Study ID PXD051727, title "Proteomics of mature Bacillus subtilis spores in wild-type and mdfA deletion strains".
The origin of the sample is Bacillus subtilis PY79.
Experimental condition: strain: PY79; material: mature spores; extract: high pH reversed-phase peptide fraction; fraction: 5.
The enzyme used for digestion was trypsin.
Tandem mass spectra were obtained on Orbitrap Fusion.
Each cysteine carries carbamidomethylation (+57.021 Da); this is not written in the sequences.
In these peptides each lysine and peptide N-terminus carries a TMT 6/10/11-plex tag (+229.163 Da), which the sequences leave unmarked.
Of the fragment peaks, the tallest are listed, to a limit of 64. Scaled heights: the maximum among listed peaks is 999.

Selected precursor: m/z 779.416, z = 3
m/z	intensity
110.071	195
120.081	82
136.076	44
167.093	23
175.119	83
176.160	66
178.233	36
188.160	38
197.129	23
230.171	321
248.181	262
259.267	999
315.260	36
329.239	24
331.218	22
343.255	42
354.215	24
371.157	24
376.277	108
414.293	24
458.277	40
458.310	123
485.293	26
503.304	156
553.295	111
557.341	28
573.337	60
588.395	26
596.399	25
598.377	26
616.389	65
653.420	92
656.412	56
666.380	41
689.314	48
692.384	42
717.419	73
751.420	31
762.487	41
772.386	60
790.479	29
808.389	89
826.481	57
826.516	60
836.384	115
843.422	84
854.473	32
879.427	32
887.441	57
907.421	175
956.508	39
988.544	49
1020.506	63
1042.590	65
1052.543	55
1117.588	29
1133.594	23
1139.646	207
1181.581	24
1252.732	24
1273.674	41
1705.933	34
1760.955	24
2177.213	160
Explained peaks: 175.119 [y_1 +R] | 458.277 [y_4 +SPV] | 557.341 [y_5 +V] | 656.412 [y_6 +V] | 826.516 [y_8 +GI] | 1042.590 [y_10 +SE] | 1139.646 [y_11 +P] | 1252.732 [y_12 +L] | 354.215 [y_3-NH3] | 689.314 [b_5-CH4SO] | 836.384 [b_6-CH4SO] | 907.421 [b_7-CH4SO] | 1020.506 [b_8-CH4SO] | 1133.594 [b_9-CH4SO] | 120.081 [imm(F)] | 230.171 [cleaved tag]
Candidates, best first: {"M[Oxidation]M[Oxidation]GDGFAILPSEGIVVSPVR": "90%"}
Molecular formula: C100[13C]4H171N24[15N]O31S2; Matched intensity: 27%; Bonds covered: 8 of 19; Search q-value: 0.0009; Protein match: PTS system glucose-specific EIICBA component (ptsG, P20166); Taxon: Bacillus subtilis; Observed mass: 2335.226 Da; Order not fixed by the main ion series: M1-I8, S11-E12, G13-I14, S17-V19